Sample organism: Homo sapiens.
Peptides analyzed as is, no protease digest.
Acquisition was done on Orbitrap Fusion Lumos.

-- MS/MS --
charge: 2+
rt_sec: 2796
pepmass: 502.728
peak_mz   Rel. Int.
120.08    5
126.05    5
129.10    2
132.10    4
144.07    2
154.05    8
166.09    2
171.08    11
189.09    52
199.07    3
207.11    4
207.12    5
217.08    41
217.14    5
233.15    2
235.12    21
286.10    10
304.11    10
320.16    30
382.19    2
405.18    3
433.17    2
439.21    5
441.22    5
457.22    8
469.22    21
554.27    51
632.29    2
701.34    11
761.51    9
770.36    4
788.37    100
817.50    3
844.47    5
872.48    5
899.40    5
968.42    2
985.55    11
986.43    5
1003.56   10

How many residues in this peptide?
Length: 9 residues.

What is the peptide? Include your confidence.
1) SESFPHPGF | firm

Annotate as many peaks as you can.
ion	m/z
immonium F	120.08
y1	166.09
a2	189.09
b2-H2O	199.07
internal PH-CO	207.12
b2	217.08
internal PH	235.12
b3-H2O	286.10
b3	304.11
y3	320.16
internal FPH	382.19
b4-H2O	433.17
y4-H2O	439.21
y4	457.22
internal SFPH	469.22
y5	554.27
y6	701.34
y7-H2O	770.36
y7	788.37
y8-H2O	899.40

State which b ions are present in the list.
b2 and b3.

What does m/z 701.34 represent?
m/z 701.34 = y6; the last 6 residues (FPHPGF), charge 1+.